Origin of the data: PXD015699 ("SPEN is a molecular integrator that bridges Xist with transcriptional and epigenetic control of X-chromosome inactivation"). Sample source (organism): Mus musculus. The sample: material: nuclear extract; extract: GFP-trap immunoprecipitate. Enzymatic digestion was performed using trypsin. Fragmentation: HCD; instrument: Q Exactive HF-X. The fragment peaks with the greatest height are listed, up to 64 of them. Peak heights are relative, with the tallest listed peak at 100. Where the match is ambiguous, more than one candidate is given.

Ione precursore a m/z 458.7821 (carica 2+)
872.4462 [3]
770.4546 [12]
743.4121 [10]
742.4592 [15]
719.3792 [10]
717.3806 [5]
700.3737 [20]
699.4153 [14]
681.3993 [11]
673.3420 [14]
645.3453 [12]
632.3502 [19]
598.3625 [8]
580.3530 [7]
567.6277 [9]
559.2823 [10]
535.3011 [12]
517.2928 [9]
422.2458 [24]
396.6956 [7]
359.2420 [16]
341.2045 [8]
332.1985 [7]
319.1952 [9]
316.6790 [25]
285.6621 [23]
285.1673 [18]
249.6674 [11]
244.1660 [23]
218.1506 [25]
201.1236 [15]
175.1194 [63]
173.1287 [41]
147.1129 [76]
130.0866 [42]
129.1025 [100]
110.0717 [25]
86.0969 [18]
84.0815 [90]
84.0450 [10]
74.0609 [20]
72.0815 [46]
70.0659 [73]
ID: RQLVTTAK
Conf.: strong, 95%
Modifications: none; Monoisotopic mass: 915.5502 Da; Mass error: -0.6 ppm; Matched intensity: 54%; Backbone bonds with an ion: 4 of 7; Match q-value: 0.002; Source protein: Probable helicase with zinc finger domain (Helz, Q6DFV5); Residues: 397-404; Protein's organism: Mus musculus; Measured neutral mass: 915.550 Da; Order taken from the database: R1-Q2, L3-T5
Assignments:
129.10 y1-H2O
84.08 immonium K-NH3
147.11 y1
72.08 immonium V
130.09 y1-NH3
218.15 y2
74.06 immonium T
285.17 b2
86.10 immonium L/I
201.12 y2-NH3
742.46 a7
699.42 b6
770.45 b7
681.40 b6-H2O
84.05 immonium Q-NH3
319.20 y3
598.36 b5
341.20 b6-H2O++
580.35 b5-H2O